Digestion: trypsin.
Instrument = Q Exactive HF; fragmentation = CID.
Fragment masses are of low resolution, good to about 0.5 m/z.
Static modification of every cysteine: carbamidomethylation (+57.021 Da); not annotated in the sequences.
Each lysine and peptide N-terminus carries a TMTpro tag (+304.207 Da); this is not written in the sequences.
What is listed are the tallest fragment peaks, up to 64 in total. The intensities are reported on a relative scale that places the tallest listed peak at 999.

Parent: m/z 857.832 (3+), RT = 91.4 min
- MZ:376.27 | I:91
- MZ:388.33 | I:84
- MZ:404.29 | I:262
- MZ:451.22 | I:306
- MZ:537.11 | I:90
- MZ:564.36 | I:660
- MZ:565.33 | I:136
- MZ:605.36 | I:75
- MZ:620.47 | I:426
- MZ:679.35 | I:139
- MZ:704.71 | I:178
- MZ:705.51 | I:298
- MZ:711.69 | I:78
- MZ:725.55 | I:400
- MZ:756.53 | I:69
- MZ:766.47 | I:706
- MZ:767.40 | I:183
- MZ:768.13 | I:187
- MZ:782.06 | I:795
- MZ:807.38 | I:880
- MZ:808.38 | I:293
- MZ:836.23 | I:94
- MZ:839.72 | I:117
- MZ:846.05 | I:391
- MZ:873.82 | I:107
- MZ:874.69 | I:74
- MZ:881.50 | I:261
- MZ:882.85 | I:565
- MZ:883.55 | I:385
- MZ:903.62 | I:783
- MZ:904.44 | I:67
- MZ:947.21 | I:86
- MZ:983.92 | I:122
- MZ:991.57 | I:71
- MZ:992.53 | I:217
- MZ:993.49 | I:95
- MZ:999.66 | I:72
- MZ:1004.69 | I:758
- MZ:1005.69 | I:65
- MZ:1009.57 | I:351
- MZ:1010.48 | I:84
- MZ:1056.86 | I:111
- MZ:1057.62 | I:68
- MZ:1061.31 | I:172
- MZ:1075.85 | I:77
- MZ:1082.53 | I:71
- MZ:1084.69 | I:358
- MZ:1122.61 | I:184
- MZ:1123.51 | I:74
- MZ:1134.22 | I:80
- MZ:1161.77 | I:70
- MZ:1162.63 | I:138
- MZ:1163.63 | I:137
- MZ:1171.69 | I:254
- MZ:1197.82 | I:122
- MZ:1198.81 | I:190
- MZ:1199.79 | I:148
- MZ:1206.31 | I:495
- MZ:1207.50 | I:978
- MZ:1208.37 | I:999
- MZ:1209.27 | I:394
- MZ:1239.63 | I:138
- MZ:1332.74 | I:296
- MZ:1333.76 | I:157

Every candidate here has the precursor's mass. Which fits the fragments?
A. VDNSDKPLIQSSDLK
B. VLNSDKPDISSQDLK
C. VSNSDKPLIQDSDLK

Option C: VSNSDKPLIQDSDLK. b and y ions matched to peaks: 11 for A, 13 for B and 23 for C.

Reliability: 99%
Interpreted peaks: 376.27 (a1), 404.29 (b1), 451.22 (y1), 564.36 (y2), 565.33 (y2 iso1), 605.36 (b3), 620.47 (b6^2), 679.35 (y3), 725.55 (b8^2), 766.47 (y4), 767.40 (y4 iso1), 782.06 (b9^2), 807.38 (b5), 808.38 (b5 iso1), 846.05 (b10^2), 881.50 (y5), 882.85 (y10^2), 903.62 (b11^2), 947.21 (b12^2), 983.92 (y12^2), 991.57 (y6-18), 992.53 (y6-17), 993.49 (y6-17 iso1), 1004.69 (b13^2), 1009.57 (y6), 1010.48 (y6 iso1), 1061.31 (b14^2), 1084.69 (y14^2), 1122.61 (y7), 1123.51 (y7 iso1), 1239.63 (b6), 1332.74 (y9), 1333.76 (y9 iso1)